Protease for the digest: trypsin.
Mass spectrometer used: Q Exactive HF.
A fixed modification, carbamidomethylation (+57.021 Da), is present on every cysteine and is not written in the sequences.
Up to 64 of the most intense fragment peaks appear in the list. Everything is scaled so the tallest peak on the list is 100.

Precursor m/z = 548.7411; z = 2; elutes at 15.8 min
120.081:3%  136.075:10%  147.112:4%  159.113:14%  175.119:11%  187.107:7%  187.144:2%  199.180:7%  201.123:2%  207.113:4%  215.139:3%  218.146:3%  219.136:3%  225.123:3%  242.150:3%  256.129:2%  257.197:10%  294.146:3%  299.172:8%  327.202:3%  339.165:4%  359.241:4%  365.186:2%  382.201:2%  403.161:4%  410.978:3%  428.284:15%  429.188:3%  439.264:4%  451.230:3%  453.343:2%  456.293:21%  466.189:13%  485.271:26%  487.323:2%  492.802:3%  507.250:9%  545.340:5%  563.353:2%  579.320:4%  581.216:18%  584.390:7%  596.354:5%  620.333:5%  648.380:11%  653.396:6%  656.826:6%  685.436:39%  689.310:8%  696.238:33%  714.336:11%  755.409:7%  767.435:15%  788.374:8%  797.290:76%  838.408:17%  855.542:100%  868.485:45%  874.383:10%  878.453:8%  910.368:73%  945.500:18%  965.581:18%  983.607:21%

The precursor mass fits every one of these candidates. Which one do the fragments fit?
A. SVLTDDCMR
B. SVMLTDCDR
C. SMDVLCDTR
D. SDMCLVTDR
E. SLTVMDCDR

Answer: A

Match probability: 0.99
Labelled peaks: a2 = 159.113 | y1 = 175.119 | b2 = 187.107 | y3 = 466.189 | y4 = 581.216 | y5 = 696.238 | y6 = 797.290 | y7 = 910.368
Probable co-eluting peptide: ILTGGPQPIAK, 2+, precursor 547.83. Ions: y1 = 147.112 | y4 = 428.284 | y6 = 653.396 | y8 = 767.435 | y9 = 868.485